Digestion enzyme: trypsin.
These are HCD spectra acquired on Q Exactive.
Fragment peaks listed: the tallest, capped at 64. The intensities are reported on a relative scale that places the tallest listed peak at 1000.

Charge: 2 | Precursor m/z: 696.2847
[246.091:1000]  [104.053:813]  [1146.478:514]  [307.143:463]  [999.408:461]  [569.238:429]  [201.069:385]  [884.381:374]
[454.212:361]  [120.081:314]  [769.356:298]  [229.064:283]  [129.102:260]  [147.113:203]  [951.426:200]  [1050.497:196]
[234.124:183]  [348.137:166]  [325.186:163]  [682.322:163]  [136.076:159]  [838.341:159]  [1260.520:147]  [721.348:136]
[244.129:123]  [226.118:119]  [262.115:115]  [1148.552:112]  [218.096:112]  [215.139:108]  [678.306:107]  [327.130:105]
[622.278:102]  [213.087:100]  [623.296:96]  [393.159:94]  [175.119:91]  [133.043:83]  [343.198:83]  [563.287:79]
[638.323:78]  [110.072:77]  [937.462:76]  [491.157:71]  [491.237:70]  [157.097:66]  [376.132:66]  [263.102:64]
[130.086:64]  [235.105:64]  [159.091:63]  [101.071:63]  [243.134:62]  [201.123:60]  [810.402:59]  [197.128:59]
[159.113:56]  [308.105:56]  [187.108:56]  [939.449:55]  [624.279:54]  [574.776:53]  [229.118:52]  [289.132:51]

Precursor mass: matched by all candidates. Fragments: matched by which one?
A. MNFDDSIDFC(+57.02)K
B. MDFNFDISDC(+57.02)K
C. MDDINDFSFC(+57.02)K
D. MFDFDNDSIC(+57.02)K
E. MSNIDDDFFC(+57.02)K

Option A.

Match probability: 0.99
Ions assigned: b2+ 246.091, immonium M 104.053, y9+ 1146.478, y2+ 307.143, y8+ 999.408, y4+ 569.238, y7+ 884.381, y3+ 454.212, immonium F 120.081, y6+ 769.356, b2-NH3+ 229.064, y1-H2O+ 129.102, y1+ 147.113, y5+ 682.322, y10+ 1260.520, a2+ 218.096, b3+ 393.159, immonium C(cam) 133.043, b4-NH3+ 491.157, b3-NH3+ 376.132, int. FD 263.102, y1-NH3+ 130.086, int. FD-CO 235.105, int. SI 201.123, int. FC(+57.02) 308.105, int. ID 229.118, y2-H2O+ 289.132